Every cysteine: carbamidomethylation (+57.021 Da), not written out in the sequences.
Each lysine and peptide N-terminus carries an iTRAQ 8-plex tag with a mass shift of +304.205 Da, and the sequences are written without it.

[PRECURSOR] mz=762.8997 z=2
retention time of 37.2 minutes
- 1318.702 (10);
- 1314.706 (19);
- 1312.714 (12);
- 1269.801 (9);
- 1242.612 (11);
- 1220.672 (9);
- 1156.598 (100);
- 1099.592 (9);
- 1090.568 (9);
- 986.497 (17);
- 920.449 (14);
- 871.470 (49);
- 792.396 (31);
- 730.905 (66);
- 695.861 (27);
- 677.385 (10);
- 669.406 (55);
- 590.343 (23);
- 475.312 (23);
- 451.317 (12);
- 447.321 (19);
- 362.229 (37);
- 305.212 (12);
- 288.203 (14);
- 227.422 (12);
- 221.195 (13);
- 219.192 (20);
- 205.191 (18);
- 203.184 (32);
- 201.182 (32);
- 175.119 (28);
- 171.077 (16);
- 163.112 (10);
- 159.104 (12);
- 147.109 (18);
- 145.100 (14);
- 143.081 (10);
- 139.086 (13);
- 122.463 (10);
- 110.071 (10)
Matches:
* GLDSDQLGM[+15.9949]LR (99%)
Mods: oxidation on M9
Molecular formula: C56[13C]7H109N18[15N]O22S
Calculated monoisotopic mass: 1523.7920 Da
Intensity explained: 40%
Measured neutral mass: 1523.785 Da
What each peak is: 175.119 y1; 288.203 y2; 362.229 b1; 475.312 b2; 590.343 b3; 677.385 b4; 792.396 b5; 920.449 b6; 1090.568 b8; 669.406 y6-CH4SO; 447.321 a2; 730.905 parent-CH4SO 2+; 305.212 intact tag

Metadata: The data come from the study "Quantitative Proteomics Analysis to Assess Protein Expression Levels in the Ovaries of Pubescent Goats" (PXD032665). Biological source: Capra hircus. Experimental condition: strain: Anhui white goat; material: ovary; itraq mix: prepubertal and pubertal ovaries. Digestion of the proteins employed trypsin. Acquired on Q Exactive HF.